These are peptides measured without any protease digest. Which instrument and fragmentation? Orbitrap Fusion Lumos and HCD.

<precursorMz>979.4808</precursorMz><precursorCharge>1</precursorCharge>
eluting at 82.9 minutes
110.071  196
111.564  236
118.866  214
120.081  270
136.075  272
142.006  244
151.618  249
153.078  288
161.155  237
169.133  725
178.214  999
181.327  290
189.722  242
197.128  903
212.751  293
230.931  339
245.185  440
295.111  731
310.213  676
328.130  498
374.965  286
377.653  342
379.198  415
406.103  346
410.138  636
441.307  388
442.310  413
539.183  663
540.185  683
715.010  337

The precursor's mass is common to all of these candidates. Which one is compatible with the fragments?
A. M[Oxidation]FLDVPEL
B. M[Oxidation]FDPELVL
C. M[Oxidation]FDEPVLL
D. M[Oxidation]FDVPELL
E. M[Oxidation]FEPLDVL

(C)
Tally of matched b and y ions: 1 for A, 2 for B, 5 for C, 3 for D and 1 for E.

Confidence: 0.99
Identified fragments: 120.081 -> immonium F | 245.185 -> y2+ | 295.111 -> b2+ | 310.213 -> internal PVL | 410.138 -> b3+ | 441.307 -> y4+ | 539.183 -> b4+